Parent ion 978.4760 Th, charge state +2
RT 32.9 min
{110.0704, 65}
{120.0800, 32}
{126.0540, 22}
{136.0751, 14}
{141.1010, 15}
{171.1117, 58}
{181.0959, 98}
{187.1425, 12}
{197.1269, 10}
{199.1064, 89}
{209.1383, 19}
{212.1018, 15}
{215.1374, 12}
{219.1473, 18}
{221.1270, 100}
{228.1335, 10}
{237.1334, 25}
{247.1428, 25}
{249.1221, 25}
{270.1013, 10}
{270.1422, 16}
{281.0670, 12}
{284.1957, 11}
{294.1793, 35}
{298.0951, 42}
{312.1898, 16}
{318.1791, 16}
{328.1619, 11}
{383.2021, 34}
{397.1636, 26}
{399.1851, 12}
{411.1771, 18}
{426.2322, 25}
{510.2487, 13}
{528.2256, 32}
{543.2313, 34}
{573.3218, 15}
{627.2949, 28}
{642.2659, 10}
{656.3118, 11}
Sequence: TFPTINPATEEVIC[+57.0215]HVQ
ID confidence: low, 60%
Other contenders: another sequence or form (low, 40%)
Neutral mass: 1954.937 Da
Interpreted peaks:
- y3, 383.2021
- y4, 543.2313
- y5, 656.3118
- b2, 249.1221
- y2-H2O, 228.1335
- b3-H2O, 328.1619
- a2, 221.1270
- a3, 318.1791
- internal PAT, 270.1422
- internal PTI-H2O, 294.1793
- internal PTI, 312.1898
- internal C[+57.0215]HV, 397.1636
- internal PATE, 399.1851
- internal PTIN, 426.2322
- internal VIC[+57.0215]H, 510.2487
- internal PATEEV, 627.2949
- imm H, 110.0704
- imm F, 120.0800

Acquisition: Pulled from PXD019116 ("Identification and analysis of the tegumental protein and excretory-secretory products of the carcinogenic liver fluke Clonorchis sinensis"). Species in the dataset: Rattus norvegicus and Clonorchis sinensis. Sample conditions: time: adult stage. The peptides come from proteins digested with trypsin. The measurements were made on LTQ Orbitrap Elite.